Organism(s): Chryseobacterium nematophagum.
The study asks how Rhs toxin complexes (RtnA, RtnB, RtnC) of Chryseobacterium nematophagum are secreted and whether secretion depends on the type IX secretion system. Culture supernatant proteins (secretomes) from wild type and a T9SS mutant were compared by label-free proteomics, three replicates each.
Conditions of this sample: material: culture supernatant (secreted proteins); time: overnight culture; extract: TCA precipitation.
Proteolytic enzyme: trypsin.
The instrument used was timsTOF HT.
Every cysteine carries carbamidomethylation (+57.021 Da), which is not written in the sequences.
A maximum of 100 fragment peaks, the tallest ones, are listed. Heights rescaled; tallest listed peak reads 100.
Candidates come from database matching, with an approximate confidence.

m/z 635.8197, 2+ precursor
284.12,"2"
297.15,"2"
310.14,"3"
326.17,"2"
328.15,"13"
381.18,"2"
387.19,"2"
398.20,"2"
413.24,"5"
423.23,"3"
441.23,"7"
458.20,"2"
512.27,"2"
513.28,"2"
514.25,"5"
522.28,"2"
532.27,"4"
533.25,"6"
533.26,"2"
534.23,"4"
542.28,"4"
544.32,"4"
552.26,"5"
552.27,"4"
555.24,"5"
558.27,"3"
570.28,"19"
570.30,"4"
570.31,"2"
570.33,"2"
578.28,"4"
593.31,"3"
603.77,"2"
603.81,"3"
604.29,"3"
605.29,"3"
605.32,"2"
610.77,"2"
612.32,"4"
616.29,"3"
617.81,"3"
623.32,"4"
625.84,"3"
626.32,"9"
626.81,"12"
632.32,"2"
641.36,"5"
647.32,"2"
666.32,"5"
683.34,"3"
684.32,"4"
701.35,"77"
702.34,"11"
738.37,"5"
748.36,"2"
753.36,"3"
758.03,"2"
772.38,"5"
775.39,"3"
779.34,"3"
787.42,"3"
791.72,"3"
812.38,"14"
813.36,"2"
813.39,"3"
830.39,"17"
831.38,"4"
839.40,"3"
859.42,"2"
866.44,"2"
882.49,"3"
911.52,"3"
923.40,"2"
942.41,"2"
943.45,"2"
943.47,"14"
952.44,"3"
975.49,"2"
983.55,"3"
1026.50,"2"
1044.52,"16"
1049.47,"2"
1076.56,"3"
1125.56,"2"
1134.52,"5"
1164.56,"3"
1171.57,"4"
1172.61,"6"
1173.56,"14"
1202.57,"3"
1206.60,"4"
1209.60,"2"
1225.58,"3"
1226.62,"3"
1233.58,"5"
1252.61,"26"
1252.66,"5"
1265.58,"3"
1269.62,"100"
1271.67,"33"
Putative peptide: PETLEPAQEEK (high)
Modified residues: none; Monoisotopic mass: 1269.6089 Da; Error: +12.6 ppm; Share of listed intensity explained: 40%; Measured neutral mass: 1269.625 Da; Peptide ends: one end was not made by the enzyme
Fragment assignments: y4 = 533.26, y5 +A = 604.29, y6 +P = 701.35, y7 +E = 830.39, y8 +L = 943.47, y9 +T = 1044.52, y10 +E = 1173.56, b3 +PET = 328.15, b4 +L = 441.23, b5 +E = 570.28, b7 +PA = 738.37, b8 +Q = 866.44, y3-H2O = 387.19, y6-H2O = 683.34, y6-NH3 = 684.32, y7-H2O = 812.38, y7-NH3 = 813.36, y9-H2O = 1026.50, y9-NH3²⁺ = 514.25, y10-H2O²⁺ = 578.28, b3-H2O = 310.14, b4-H2O = 423.23, b5-H2O = 552.27, a4 = 413.24, a5 = 542.28, p-H2O²⁺ = 626.81, int. PAQEE = 555.24